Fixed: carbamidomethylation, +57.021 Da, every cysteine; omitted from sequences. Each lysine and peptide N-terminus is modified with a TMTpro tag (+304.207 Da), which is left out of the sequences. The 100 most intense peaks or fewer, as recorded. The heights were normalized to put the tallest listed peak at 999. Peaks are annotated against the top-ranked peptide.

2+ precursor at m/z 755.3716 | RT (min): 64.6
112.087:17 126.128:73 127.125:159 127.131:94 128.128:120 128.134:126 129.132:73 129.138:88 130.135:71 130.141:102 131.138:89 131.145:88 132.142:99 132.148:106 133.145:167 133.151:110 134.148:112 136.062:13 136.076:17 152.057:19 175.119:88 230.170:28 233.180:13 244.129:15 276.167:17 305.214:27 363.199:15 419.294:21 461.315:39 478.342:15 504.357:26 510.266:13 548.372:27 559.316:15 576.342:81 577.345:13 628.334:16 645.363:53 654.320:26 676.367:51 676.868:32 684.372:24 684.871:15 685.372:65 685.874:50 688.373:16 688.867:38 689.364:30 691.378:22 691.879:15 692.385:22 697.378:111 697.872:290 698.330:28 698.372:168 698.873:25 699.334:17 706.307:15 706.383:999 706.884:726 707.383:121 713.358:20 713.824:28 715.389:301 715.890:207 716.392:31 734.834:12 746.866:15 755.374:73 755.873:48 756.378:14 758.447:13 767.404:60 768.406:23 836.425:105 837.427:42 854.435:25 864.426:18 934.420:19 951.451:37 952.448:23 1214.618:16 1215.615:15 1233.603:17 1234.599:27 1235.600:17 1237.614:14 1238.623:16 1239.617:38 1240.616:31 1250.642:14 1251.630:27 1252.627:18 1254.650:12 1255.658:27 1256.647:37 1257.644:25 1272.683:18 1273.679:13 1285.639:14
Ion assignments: 175.12 -> y1, 276.17 -> y2, 363.20 -> y3, 510.27 -> y4, 654.32 -> y6, 767.40 -> y7, 461.32 -> b1, 576.34 -> b2, 836.43 -> y8-H3PO4, 951.45 -> y9-H3PO4, 559.32 -> b2-NH3, 645.36 -> b3-H3PO4, 758.45 -> b4-H3PO4, 706.38 -> precursor-H3PO4(2+), 746.87 -> precursor-NH3(2+), 755.37 -> precursor(2+), 112.09 -> imm R-NH3, 305.21 -> cleaved tag, 126.13 -> reporter, 127.13 -> reporter, 127.13 -> reporter, 128.13 -> reporter, 128.13 -> reporter, 129.13 -> reporter, 129.14 -> reporter, 130.14 -> reporter, 130.14 -> reporter, 131.14 -> reporter, 131.15 -> reporter, 132.14 -> reporter, 132.15 -> reporter, 133.15 -> reporter, 133.15 -> reporter, 134.15 -> reporter, 577.35 -> b2 iso1, 706.88 -> precursor-H3PO4(2+) iso1, 707.38 -> precursor-H3PO4(2+) iso2, 755.87 -> precursor(2+) iso1, 756.38 -> precursor(2+) iso2, 768.41 -> y7 iso1, 837.43 -> y8-H3PO4 iso1, 952.45 -> y9-H3PO4 iso1
Putative peptide: RDS(+79.97)LGSFSTR (99%)
Mods: phosphorylation on S3
Calculated monoisotopic mass: 1508.7309 Da
Mass error: -1.5 ppm
Share of listed intensity explained: 66%
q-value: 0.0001
Species: Mus musculus
Measured neutral mass: 1508.729 Da

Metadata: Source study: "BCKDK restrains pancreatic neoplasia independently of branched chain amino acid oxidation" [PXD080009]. The material is from Mus musculus. Recorded for this sample: material: pancreas tissue; extract: phosphopeptide enrichment (Fe-NTA). The proteins had been digested by trypsin. Mass spectrometer: Orbitrap Fusion Lumos. Fragmentation method: HCD.